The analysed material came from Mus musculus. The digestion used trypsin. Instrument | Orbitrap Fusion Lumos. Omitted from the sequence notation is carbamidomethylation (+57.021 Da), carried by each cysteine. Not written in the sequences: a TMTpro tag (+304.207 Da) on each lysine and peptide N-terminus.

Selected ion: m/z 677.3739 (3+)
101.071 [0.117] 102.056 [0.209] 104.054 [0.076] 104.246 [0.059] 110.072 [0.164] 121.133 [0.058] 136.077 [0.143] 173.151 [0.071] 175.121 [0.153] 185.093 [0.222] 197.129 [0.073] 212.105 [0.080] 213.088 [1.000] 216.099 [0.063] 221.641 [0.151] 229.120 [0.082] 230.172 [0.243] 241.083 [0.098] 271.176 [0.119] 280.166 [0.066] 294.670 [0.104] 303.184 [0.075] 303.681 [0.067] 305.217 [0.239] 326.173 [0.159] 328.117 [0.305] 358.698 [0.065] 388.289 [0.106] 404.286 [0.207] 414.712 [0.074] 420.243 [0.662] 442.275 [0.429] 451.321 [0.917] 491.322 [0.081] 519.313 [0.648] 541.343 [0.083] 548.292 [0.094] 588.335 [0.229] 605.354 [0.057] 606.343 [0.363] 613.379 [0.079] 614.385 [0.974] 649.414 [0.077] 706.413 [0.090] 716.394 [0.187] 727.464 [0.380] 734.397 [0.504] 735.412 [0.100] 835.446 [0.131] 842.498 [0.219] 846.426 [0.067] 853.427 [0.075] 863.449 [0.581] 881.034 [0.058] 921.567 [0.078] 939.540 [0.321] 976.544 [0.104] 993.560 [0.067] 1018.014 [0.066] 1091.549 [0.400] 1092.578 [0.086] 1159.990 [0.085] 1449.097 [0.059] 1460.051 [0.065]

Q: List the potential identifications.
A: DVSQELDPDLYK
Certainty: firm, 99%

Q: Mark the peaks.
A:
213.088,internal DP
614.385,y2
451.321,y1
420.243,b1
519.313,b2
863.449,b5
734.397,b4
1091.549,b7
727.464,y3
606.343,b3
939.540,y5
328.117,internal DPD
305.217,cleaved tag
588.335,b3-H2O
185.093,internal DP-CO
842.498,y4
102.056,E immonium
716.394,b4-H2O
326.173,internal LDP
136.077,Y immonium
835.446,a5
101.071,Q immonium
976.544,b6
229.120,internal LD
491.322,a2
846.426,b5-NH3
216.099,internal SQ

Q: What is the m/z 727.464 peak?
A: The identity of the m/z 727.464 peak is y3: the last 3 residues (LYK), charge 1+.

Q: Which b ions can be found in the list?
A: b1, b2, b3, b4, b5, b6 and b7.

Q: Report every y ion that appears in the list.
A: y1, y2, y3, y4 and y5.

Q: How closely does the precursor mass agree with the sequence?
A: Theoretical m/z 677.3694; mass error +6.6 ppm.